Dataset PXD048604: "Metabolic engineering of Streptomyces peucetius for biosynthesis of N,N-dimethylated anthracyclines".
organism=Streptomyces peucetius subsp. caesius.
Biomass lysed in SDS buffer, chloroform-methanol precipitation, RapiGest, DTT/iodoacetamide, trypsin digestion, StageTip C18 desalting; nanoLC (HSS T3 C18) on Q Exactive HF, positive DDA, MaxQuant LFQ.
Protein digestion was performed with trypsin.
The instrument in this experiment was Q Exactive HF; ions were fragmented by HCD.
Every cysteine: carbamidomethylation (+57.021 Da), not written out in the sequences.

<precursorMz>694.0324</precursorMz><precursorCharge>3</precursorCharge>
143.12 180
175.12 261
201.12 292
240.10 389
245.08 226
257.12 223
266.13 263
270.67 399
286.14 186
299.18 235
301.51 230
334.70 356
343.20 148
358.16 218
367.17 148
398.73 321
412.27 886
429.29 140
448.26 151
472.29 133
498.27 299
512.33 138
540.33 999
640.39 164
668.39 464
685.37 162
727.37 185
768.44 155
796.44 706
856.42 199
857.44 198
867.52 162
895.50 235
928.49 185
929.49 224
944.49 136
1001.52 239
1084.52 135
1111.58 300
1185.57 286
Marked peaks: 498.27: y4 | 727.37: y6 | 856.42: y7 | 1084.52: y9 | 1185.57: y10 | 299.18: b3 | 412.27: b4 | 540.33: b5 | 270.67: b5²⁺ | 668.39: b6 | 334.70: b6²⁺ | 796.44: b7 | 398.73: b7²⁺ | 895.50: b8 | 448.26: b8²⁺ | 1111.58: b10 | 512.33: a5 | 640.39: a6 | 768.44: a7 | 867.52: a8 | 201.12: int(VT) | 257.12: int(QQ) | 266.13: int(QH) | 358.16: int(DLE) | 367.17: int(TQH)
Possible sequences: {"RAALQQQVTDLETQHQTL": 0.99}
Elemental formula: C87H146N28O31
Calculated mass: 2079.0709 Da
Precursor mass error: +2.2 ppm
Intensity explained: 72%
Bonds covered: 11 of 17
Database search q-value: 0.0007
Protein: PspA/IM30 family protein (OGH68_09520, A0ABY6I4D9)
Protein positions: 91-108
Neutral mass: 2079.075 Da
Termini: one end was not made by the enzyme